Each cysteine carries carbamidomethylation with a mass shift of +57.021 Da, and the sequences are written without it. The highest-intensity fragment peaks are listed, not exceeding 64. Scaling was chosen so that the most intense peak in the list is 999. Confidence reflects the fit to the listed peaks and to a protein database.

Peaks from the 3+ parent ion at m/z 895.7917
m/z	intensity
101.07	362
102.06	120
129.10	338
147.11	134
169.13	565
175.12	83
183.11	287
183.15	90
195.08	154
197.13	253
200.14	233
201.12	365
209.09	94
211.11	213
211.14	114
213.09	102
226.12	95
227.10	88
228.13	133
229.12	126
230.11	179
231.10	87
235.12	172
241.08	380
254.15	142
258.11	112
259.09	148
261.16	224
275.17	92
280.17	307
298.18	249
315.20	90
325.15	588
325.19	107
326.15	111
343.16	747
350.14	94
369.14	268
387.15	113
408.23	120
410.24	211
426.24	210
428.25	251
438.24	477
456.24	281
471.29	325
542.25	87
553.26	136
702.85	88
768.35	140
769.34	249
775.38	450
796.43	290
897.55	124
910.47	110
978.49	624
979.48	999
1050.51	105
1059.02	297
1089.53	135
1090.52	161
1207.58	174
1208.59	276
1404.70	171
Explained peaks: 147.11 = y1 +K | 261.16 = y2 +N | 471.29 = y4 +PL | 796.43 = y7 +PNN | 910.47 = y8 +N | 1059.02 = y18^2 | 229.12 = b2 +EV | 343.16 = b3 +N | 456.24 = b4 +I | 129.10 = y1-H2O | 1050.51 = y18-NH3^2 | 211.11 = b2-H2O | 325.15 = b3-H2O | 438.24 = b4-H2O | 102.06 = a1 | 201.12 = a2 | 428.25 = a4 | 325.19 = int. NPL | 326.15 = int. NPN | 350.14 = int. PHD | 101.07 = imm(Q)
Candidate: EVNILPHDTQKDEQKNPNNPLNK (prob. 90%)
Modified residues: none
Precursor error: +0.5 ppm
Intensity explained: 39%
From protein: Conidiation-specific protein 6 (NCU07439, Q7SF14)
Protein positions: 11-33
Organism: Neurospora crassa
Measured neutral mass: 2684.353 Da
Residues whose order the peaks leave open: E1-V2, P6-K15, P17-N19, P20-L21

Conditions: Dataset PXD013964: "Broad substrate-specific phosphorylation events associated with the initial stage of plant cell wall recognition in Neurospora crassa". The sample originates from Neurospora crassa. Sample details: strain: FGSC 2489; genotype: wild type; medium: Vogel's salts, pre-grown on 2% sucrose; treatment: D-galacturonic acid + L-rhamnose; dose: 1 mM each; time: 2 minute. Digestion of the proteins employed trypsin. Note that the instrument was Q Exactive.